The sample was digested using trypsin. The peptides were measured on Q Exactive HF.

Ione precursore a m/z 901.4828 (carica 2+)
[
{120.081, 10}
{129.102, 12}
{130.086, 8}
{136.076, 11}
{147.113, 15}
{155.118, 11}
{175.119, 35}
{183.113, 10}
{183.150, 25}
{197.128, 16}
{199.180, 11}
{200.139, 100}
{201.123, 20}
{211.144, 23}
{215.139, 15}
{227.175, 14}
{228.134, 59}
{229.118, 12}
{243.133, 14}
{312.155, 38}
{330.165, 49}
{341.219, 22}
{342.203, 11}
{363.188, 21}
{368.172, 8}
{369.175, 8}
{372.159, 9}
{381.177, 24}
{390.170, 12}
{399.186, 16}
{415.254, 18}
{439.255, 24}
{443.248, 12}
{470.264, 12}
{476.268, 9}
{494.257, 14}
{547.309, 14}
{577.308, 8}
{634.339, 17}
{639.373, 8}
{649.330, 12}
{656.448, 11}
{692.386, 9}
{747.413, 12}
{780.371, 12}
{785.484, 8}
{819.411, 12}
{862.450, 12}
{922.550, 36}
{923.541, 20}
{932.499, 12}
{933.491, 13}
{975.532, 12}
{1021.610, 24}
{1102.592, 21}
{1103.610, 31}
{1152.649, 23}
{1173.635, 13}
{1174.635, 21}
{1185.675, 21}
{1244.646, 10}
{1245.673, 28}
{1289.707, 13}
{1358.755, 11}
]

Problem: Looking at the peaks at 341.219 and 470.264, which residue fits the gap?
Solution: Measured gap 129.045 versus residue mass 129.043: a match to glutamate (E).

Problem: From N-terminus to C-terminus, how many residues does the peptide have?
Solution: It has 16 residues.

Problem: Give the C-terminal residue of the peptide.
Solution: K, lysine.

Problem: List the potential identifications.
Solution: NILEM[Oxidation]PIIDLSAISEK (very strong)

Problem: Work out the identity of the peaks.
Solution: 147.113 -> y1, 363.188 -> y3, 476.268 -> y4, 547.309 -> y5, 634.339 -> y6, 862.450 -> y8, 975.532 -> y9, 1185.675 -> y11, 228.134 -> b2, 341.219 -> b3, 470.264 -> b4, 129.102 -> y1-18, 130.086 -> y1-17, 200.139 -> a2, 312.155 -> int ISE-18, 330.165 -> int ISE, 342.203 -> int IID, 372.159 -> int LEM[Oxidation]-18, 390.170 -> int LEM[Oxidation], 439.255 -> int PIID, 639.373 -> int PIIDLS

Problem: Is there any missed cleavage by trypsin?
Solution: Zero.

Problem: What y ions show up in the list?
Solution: y1, y3, y4, y5, y6, y8, y9 and y11.

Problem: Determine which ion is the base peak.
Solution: m/z 200.139 is labelled a2, which refers to the first 2 residues (NI), charge 1+, minus CO.